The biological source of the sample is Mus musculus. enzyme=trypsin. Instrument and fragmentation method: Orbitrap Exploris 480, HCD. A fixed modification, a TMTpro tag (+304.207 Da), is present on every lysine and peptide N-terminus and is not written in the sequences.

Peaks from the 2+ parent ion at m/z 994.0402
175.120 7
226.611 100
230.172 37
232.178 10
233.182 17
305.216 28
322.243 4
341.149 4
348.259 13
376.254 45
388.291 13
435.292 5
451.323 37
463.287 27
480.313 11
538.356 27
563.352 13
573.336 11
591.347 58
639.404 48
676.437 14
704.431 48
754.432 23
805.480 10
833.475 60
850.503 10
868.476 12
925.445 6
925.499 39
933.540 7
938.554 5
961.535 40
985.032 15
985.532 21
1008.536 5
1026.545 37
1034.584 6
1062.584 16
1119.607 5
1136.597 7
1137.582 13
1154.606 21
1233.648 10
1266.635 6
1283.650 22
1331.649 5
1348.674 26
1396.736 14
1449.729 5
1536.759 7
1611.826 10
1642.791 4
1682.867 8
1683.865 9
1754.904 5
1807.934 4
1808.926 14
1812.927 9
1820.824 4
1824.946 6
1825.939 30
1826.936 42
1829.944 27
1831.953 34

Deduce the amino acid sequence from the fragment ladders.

The precursor, m/z 994.0402 with charge state 2+, has neutral mass 1986.066 Da.

y ladder, starting at 19.018 for water plus a proton, read from the C-terminus:
y1 451.323: +432.305 = K(+304.21)
y2 538.356: +87.033 = S
y3 639.404: +101.048 = T
y4 754.432: +115.028 = D
y5 868.476: +114.044 = N
y6 925.499: +57.023 = G
y7 1026.545: +101.046 = T
y8 1154.606: +128.061 = Q
y9 1283.650: +129.044 = E
y10 1396.736: +113.086 = L/I
y12 1611.826: +215.090 = a gap that may be N + T, or Q + S (this step gives no order)
Intact peptide (MH+) less the final y ion: 375.25 = A with the terminal +304.21

b ladder (N-terminus first), start = proton (1.007):
b1 376.254: +375.247 = A with the terminal +304.21
b2 463.287: +87.033 = S
b3 591.347: +128.060 = Q
b4 704.431: +113.084 = L/I
b5 833.475: +129.044 = E
b6 961.535: +128.060 = Q
b7 1062.584: +101.049 = T
b8 1119.607: +57.023 = G
b9 1233.648: +114.041 = N
b10 1348.674: +115.026 = D
b11 1449.729: +101.055 = T
b12 1536.759: +87.030 = S
Between the last b ion and the whole peptide (MH+ - H2O): 432.30 = K(+304.21)

So the match is ASQLEQTGNDTSK, and its mass works out to 1986.051 Da. The mass differences alone cannot distinguish L from I.

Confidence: firm
Peaks accounted for:
833.475 → b5
591.347 → b3
639.404 → y3
704.431 → b4
376.254 → b1
961.535 → b6
925.499 → y6
1026.545 → y7
451.323 → y1
305.216 → tag ion
538.356 → y2
463.287 → b2
1348.674 → b10
754.432 → y4
1283.650 → y9
1154.606 → y8
985.532 → precursor-NH3(2+)
1062.584 → b7
985.032 → precursor-H2O(2+)
1396.736 → y10
676.437 → a4
348.259 → a1
563.352 → a3
1137.582 → y8-NH3
868.476 → y5
573.336 → b3-H2O
805.480 → a5
1233.648 → b9
1611.826 → y12
933.540 → a6
1536.759 → b12
1136.597 → y8-H2O
1034.584 → a7
1449.729 → b11
1331.649 → b10-NH3
435.292 → a2
1008.536 → y7-H2O
1119.607 → b8